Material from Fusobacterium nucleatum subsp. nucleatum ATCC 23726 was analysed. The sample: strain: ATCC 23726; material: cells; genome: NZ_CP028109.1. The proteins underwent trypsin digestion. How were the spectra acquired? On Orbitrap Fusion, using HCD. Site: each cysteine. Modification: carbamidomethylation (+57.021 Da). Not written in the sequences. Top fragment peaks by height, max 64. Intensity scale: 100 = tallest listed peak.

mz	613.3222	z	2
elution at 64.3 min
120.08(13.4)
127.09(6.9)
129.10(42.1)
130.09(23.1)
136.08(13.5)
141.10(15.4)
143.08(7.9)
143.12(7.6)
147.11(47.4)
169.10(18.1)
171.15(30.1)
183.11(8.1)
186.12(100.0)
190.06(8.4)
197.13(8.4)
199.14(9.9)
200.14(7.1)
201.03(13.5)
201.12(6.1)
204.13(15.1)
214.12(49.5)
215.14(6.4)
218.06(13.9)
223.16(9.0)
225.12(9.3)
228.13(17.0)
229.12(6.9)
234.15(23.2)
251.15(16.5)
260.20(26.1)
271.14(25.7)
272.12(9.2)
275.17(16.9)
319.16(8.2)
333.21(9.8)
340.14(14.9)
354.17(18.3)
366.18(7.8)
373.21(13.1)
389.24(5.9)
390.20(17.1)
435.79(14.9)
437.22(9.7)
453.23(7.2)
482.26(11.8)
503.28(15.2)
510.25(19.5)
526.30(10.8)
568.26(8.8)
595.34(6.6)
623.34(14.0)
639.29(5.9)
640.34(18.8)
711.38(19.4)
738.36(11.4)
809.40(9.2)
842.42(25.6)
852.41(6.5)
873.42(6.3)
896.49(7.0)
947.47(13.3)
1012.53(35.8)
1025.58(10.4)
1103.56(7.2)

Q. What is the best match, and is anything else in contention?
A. NVGIMAHIDAGK (99%)

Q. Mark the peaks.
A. y1-H2O+ (129.10), y1-NH3+ (130.09), y1+ (147.11), a2+ (186.12), int(ID-CO) (201.12), y2+ (204.13), b2+ (214.12), int(HI-CO) (223.16), int(ID) (229.12), int(HI) (251.15), b3+ (271.14), y3+ (275.17), int(MAH) (340.14), int(HID) (366.18), y4+ (390.20), int(AHID) (437.22), int(IMAH) (453.23), y5+ (503.28), y6+ (640.34), y7+ (711.38), y8+ (842.42), y10+ (1012.53)

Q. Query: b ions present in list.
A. b2 and b3.

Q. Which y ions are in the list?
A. y1, y2, y3, y4, y5, y6, y7, y8 and y10.

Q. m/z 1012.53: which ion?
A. That peak, m/z 1012.53, is y10+: the last 10 residues (GIMAHIDAGK), charge 1+.